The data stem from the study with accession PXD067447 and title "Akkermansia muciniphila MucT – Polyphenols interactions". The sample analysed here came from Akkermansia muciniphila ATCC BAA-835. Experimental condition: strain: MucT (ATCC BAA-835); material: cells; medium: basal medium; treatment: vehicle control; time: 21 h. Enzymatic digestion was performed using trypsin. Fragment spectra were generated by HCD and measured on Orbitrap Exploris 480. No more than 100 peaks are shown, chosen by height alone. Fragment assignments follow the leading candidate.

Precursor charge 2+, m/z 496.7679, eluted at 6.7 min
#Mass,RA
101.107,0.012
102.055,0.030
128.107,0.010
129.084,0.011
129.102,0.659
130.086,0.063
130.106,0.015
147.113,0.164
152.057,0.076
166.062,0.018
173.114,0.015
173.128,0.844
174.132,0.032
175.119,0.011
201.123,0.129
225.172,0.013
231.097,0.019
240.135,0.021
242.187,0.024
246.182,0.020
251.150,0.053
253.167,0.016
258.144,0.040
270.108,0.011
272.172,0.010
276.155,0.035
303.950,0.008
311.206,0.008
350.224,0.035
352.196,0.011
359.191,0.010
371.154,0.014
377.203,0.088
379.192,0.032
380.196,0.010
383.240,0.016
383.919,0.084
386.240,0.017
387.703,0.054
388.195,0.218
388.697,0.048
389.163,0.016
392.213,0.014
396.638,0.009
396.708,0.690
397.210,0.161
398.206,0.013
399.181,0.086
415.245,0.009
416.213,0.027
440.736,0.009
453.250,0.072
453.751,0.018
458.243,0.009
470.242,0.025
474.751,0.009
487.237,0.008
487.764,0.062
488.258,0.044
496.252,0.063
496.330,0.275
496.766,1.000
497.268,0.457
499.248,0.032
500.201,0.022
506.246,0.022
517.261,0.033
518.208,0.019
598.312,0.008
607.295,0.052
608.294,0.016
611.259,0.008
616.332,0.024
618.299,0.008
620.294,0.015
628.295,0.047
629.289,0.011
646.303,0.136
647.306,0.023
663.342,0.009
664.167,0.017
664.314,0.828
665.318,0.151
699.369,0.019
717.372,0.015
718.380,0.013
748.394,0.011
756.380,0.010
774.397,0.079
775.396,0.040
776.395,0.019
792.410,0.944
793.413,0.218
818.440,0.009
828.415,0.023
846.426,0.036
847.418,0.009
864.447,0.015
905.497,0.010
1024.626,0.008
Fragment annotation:
  147.11 y1
  276.16 y2
  377.20 y3
  506.25 y4
  607.30 y5
  664.31 y6
  792.41 y7
  396.71 y7++
  905.50 y8
  453.25 y8++
  201.12 b2
  386.24 b4
  616.33 b6
  717.37 b7
  359.19 b7++
  846.43 b8
  129.10 y1-H2O
  130.09 y1-NH3
  258.14 y2-H2O
  646.30 y6-H2O
  774.40 y7-H2O
  387.70 y7-H2O++
  388.20 y7-NH3++
  311.21 b3-H2O
  699.37 b7-H2O
  828.42 b8-H2O
  173.13 a2
  487.76 precursor-H2O++
  488.26 precursor-NH3++
  496.77 precursor++
  231.10 int TE
  242.19 int IK
  389.16 int GTET
  416.21 int KGTE
  101.11 Imm-K
  102.06 Imm-E
  130.11 y1-H2O isotope
  174.13 a2 isotope
  388.70 y7-NH3++ isotope
  397.21 y7++ isotope
  453.75 y8++ isotope
  497.27 precursor++ isotope
  608.29 y5 isotope
  647.31 y6-H2O isotope
  665.32 y6 isotope
  718.38 b7 isotope
  775.40 y7-H2O isotope
  776.40 y7-H2O 2nd isotope
  793.41 y7 isotope
Possible sequences:
1. SIKGTETEK - 0.99
Mods: none
Formula: C41H73N11O17
Precursor error: +2.7 ppm
Backbone bonds with an ion: 8 of 8
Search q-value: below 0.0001
Protein match: Rubrerythrin (Amuc_2072, B2UPB0)
Order taken from the database: none